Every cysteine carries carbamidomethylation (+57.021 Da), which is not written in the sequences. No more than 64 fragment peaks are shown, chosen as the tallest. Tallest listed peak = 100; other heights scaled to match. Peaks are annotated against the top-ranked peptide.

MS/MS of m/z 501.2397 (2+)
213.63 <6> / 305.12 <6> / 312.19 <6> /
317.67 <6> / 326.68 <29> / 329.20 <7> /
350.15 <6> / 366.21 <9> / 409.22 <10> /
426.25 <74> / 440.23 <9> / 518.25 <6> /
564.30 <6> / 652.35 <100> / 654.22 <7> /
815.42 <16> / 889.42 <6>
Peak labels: 329.20 = y3 +PGR; 426.25 = y4 +P; 213.63 = y4++; 652.35 = y6 +PE; 326.68 = y6++; 815.42 = y7 +Y; 409.22 = y4-NH3; 317.67 = y6-H2O++
Match: DAYPEPPGR
Certainty: near certain, 98%
Mods: none | Formula: C44H64N12O15 | Error: +3.4 ppm | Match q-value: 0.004 | Residues the ladder does not order: D1-A2, P4-E5, P7-R9

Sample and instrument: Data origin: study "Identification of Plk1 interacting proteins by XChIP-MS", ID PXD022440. Biological source: Xenopus laevis. Experimental condition: material: chromatin immunoprecipitate from sperm nuclei replicated in egg extract; extract: formaldehyde cross-linked chromatin immunoprecipitation, in-gel tryptic digest. The proteins underwent trypsin digestion. The experiment used TripleTOF 4600 as its mass spectrometer.